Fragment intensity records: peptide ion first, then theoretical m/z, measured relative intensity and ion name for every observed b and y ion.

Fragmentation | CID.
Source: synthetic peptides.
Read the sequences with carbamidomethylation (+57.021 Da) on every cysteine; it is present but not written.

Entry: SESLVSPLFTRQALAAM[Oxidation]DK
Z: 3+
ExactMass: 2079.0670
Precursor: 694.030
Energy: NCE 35
moz: [205.0912, 217.0819, 262.1397, 276.1283, 304.1139, 368.1889, 409.1751, 417.1980, 432.2182, 480.2122, 510.2688, 516.2664, 551.2494, 560.7926, 603.2985, 609.3299, 634.3268, 664.3334, 673.3591, 700.3512, 708.8777, 735.3705, 739.3952, 765.4197, 782.9113, 800.9383, 813.4352, 832.4454, 836.4568, 863.4291, 888.9875, 909.9745, 932.5035, 960.5037, 967.4880, 997.0248, 1019.5302, 1061.5514, 1120.5779, 1217.6525, 1416.7482]
h: [1, 55, 1, 2, 35, 1, 3, 43, 2, 30, 7, 84, 23, 13, 29, 7, 18, 28, 9, 3, 10, 9, 228, 14, 933, 9, 5, 760, 4, 10, 202, 2, 999, 5, 3, 2, 1, 2, 1, 1, 1]
annotation: ["y3^2+", "b2", "y2", "y5^2+", "b3", "y7^2+", "y3", "b4", "y8^2+", "y4", "y9^2+", "b5", "y5", "y10^2+", "b6", "b11^2+", "y11^2+", "y6", "b12^2+", "b7", "b13^2+", "y7", "y13^2+", "b14^2+", "y14^2+", "b15^2+", "b8", "y15^2+", "b16^2+", "y8", "y16^2+", "b17^2+", "y17^2+", "b9", "b18^2+", "y18^2+", "y9", "b10", "y10", "b11", "b13"]

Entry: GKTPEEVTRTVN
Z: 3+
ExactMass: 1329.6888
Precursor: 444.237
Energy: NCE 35
moz: [133.0608, 144.0893, 186.1237, 232.1292, 245.1426, 257.1370, 287.1714, 295.6665, 321.6583, 333.1768, 345.2007, 371.1925, 384.2242, 409.7220, 421.7163, 474.2433, 489.2780, 499.7669, 513.2667, 522.7697, 550.2908, 573.2935, 590.3256, 599.8250, 637.3409, 642.3093, 689.3940, 741.3777, 818.4366]
h: [96, 1, 34, 22, 5, 14, 31, 70, 70, 20, 158, 350, 18, 42, 120, 5, 106, 78, 38, 14, 102, 89, 511, 999, 1, 84, 65, 39, 11]
annotation: ["y1", "b3^2+", "b2", "y2", "y4^2+", "b5^2+", "b3", "y5^2+", "b6^2+", "y3", "y6^2+", "b7^2+", "b4", "y7^2+", "b8^2+", "y8^2+", "y4", "b9^2+", "b5", "y9^2+", "b10^2+", "y10^2+", "y5", "b11^2+", "y11^2+", "b6", "y6", "b7", "y7"]

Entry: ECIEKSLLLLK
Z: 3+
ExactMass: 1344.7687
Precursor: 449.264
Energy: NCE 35
moz: [147.1128, 187.1441, 243.6861, 260.1969, 290.0805, 300.2282, 330.6547, 343.7442, 373.2809, 374.1707, 403.1646, 407.7917, 472.3130, 486.3650, 487.2548, 528.8550, 532.2072, 543.7968, 599.4490, 600.3389, 660.3021, 686.4811, 747.3342, 814.5760, 860.4182, 973.5023, 1086.5863]
h: [35, 15, 144, 103, 23, 68, 19, 52, 394, 110, 52, 471, 272, 999, 317, 256, 53, 51, 157, 67, 31, 113, 5, 5, 5, 1, 2]
annotation: ["y1", "y3^2+", "y4^2+", "y2", "b2", "y5^2+", "b5^2+", "y6^2+", "y3", "b6^2+", "b3", "y7^2+", "y8^2+", "y4", "b8^2+", "y9^2+", "b4", "b9^2+", "y5", "b10^2+", "b5", "y6", "b6", "y7", "b7", "b8", "b9"]

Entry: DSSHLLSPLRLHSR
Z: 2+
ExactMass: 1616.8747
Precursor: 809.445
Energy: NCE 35
moz: [262.1510, 290.0983, 399.2099, 419.2087, 427.1572, 439.7696, 483.2856, 512.2939, 539.8276, 540.2413, 553.8013, 596.3697, 610.3433, 653.3253, 664.8991, 668.3951, 678.8727, 708.4152, 722.3888, 740.3574, 751.9312, 781.4791, 837.4101, 878.5319, 950.4942, 965.5639, 1078.6479, 1106.5953, 1191.7321, 1219.6793, 1328.7910, 1356.7383, 1415.8230, 1443.7703]
h: [4, 1, 20, 1, 26, 1, 3, 45, 4, 62, 3, 13, 5, 36, 41, 6, 15, 30, 38, 23, 999, 15, 3, 16, 5, 21, 14, 16, 10, 12, 8, 12, 3, 21]
annotation: ["y2", "b3", "y3", "b8^2+", "b4", "y7^2+", "y8^2+", "y4", "y9^2+", "b5", "b10^2+", "y10^2+", "b11^2+", "b6", "y11^2+", "y5", "b12^2+", "y12^2+", "b13^2+", "b7", "y13^2+", "y6", "b8", "y7", "b9", "y8", "y9", "b10", "y10", "b11", "y11", "b12", "y12", "b13"]

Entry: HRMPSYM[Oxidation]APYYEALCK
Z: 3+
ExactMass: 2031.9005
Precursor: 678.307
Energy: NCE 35
moz: [213.1075, 246.1360, 294.1673, 305.1499, 307.1435, 386.6816, 392.1889, 420.2275, 425.2078, 460.1993, 491.2646, 495.7178, 522.2469, 522.2606, 544.2442, 557.7655, 609.2926, 620.3073, 625.7759, 631.2832, 707.3076, 712.8149, 756.3309, 771.8289, 772.3559, 783.3705, 804.8573, 807.3474, 863.8895, 870.3775, 919.3913, 943.9048, 946.4339, 948.4281, 990.4284, 1043.4867, 1087.4812, 1114.5238, 1250.5446, 1261.5592, 1424.6224]
h: [9, 24, 123, 29, 97, 176, 18, 84, 84, 837, 128, 850, 973, 973, 129, 140, 72, 271, 236, 78, 93, 61, 59, 464, 464, 375, 77, 266, 138, 242, 170, 118, 241, 67, 513, 999, 5, 323, 8, 20, 6]
annotation: ["b3^2+", "y4^2+", "b2", "b5^2+", "y2", "b6^2+", "y6^2+", "y3", "b3", "b7^2+", "y4", "b8^2+", "y8^2+", "b4", "b9^2+", "y9^2+", "b5", "y5", "b10^2+", "y10^2+", "b11^2+", "y11^2+", "y12^2+", "b12^2+", "b6", "y6", "y13^2+", "b13^2+", "b14^2+", "y14^2+", "b7", "b15^2+", "y7", "y15^2+", "b8", "y8", "b9", "y9", "b10", "y10", "y11"]

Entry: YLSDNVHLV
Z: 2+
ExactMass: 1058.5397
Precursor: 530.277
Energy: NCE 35
moz: [231.1703, 234.1525, 277.1547, 291.1739, 364.1867, 368.2292, 392.2034, 415.1956, 448.7455, 467.2976, 471.7376, 479.2137, 581.3406, 593.2566, 692.3250, 696.3675, 783.3995, 829.3839, 896.4836, 942.4680]
h: [15, 1, 277, 1, 30, 60, 13, 11, 18, 30, 77, 29, 40, 8, 18, 60, 999, 25, 27, 9]
annotation: ["y2", "y4^2+", "b2", "y5^2+", "b3", "y3", "y7^2+", "b7^2+", "y8^2+", "y4", "b8^2+", "b4", "y5", "b5", "b6", "y6", "y7", "b7", "y8", "b8"]

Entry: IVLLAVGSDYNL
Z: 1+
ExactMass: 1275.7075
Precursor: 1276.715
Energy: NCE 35
moz: [409.2082, 439.3279, 510.3650, 524.2351, 609.4334, 611.2672, 666.4549, 668.2886, 753.4869, 767.3570, 838.3941, 868.5139, 951.4782, 1031.5771, 1064.5623, 1145.6201, 1163.6306]
h: [13, 16, 133, 5, 442, 10, 182, 110, 112, 486, 317, 492, 191, 999, 245, 806, 28]
annotation: ["y3", "b4", "b5", "y4", "b6", "y5", "b7", "y6", "b8", "y7", "y8", "b9", "y9", "b10", "y10", "b11", "y11"]